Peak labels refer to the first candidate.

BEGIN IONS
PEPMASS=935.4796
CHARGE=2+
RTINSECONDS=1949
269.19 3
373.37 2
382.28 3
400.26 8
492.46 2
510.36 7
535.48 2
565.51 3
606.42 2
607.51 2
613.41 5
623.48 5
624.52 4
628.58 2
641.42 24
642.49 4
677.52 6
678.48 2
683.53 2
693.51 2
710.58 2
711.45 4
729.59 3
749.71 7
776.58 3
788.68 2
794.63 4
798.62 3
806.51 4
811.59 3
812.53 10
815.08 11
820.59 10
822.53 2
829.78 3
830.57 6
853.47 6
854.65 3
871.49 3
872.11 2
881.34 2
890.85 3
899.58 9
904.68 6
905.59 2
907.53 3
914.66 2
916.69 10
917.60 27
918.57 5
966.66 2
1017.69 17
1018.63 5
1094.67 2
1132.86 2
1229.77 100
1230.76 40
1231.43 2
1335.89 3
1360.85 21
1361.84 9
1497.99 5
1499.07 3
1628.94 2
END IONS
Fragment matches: y4 = 535.48, y5 = 606.42, y6 = 677.52, y7 = 776.58, y8 = 904.68, y9 = 1017.69, y11 = 1229.77, y12 = 1360.85, y13 = 1497.99, y13(2+) = 749.71, y14(2+) = 815.08, y15(2+) = 871.49, b3 = 373.37, b4 = 510.36, b5 = 641.42, b7 = 853.47, b8 = 966.66, b9 = 1094.67, b12 = 1335.89, b4-H2O = 492.46, b5-H2O = 623.48, a5 = 613.41, a6 = 710.58, b5+i = 642.49, y6+i = 678.48, b7+i = 854.65, y8+i = 905.59, y9+i = 1018.63, y11+i = 1230.76, y12+i = 1361.84, y13+i = 1499.07
Candidates:
- KIMHMPDLQVAATC(+57.02)VR: almost certain, 99%
Theoretical neutral mass: 1868.9423 Da | Precursor error: +1.2 ppm | Share of listed intensity explained: 67% | Backbone bonds with an ion: 11 of 15 | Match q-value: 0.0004 | Protein: Aspartate-semialdehyde dehydrogenase (asd, Q04797) | Measured neutral mass: 1868.945 Da | Residues the ladder does not order: P6-D7, T13-R16

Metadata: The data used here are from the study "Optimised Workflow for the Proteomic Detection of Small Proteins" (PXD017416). Organism: Bacillus subtilis subsp. subtilis str. 168. The sample: strain: 168 trp+; material: cells (intracellular proteins); extract: Arg-C digest; method: LTQ Orbitrap Elite, CID. Peptide fragmentation: CID. The fragment scans are low resolution (about ±0.5 m/z).